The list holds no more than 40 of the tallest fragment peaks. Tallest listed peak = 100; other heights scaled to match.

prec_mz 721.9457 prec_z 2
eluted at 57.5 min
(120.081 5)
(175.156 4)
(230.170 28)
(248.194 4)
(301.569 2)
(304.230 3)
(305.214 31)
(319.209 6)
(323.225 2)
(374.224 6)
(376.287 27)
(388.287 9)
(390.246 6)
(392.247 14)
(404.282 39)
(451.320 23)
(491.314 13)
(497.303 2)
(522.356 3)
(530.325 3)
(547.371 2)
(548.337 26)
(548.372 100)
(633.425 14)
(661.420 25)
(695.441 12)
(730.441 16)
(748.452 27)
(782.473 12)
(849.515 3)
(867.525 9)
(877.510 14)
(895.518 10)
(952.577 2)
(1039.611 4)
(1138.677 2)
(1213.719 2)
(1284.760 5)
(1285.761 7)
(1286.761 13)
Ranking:
  [TMTpro]-VSGISFPK[TMTpro] [confident]
Mods: a TMTpro tag on the N-terminus and a TMTpro tag on K8
Share of listed intensity explained: 77%
Cleavages seen: 7 of 7
Protein: Threonine--tRNA ligase, mitochondrial (Tars2, Q68FW7)
Protein positions: 281-288
Stretches of unproven order: none
Assigned peaks:
(120.081 5) = F immonium
(175.156 4) = n/a
(230.170 28) = n/a
(248.194 4) = n/a
(301.569 2) = n/a
(304.230 3) = n/a
(305.214 31) = cleaved tag
(319.209 6) = n/a
(323.225 2) = n/a
(374.224 6) = n/a
(376.287 27) = a1
(388.287 9) = n/a
(390.246 6) = n/a
(392.247 14) = n/a
(404.282 39) = b1
(451.320 23) = y1
(491.314 13) = b2
(497.303 2) = n/a
(522.356 3) = n/a
(530.325 3) = b3-18
(547.371 2) = n/a
(548.337 26) = b3
(548.372 100) = y2
(633.425 14) = a4
(661.420 25) = b4
(695.441 12) = y3
(730.441 16) = b5-18
(748.452 27) = b5
(782.473 12) = y4
(849.515 3) = n/a
(867.525 9) = a6
(877.510 14) = b6-18
(895.518 10) = b6
(952.577 2) = y6
(1039.611 4) = y7
(1138.677 2) = n/a
(1213.719 2) = n/a
(1284.760 5) = n/a
(1285.761 7) = n/a
(1286.761 13) = n/a

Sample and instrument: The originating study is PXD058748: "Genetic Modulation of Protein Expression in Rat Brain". Sample organism: Rattus norvegicus. Sample details: material: whole brain. For digestion, trypsin was used. Fragmentation: HCD; instrument: Orbitrap Fusion.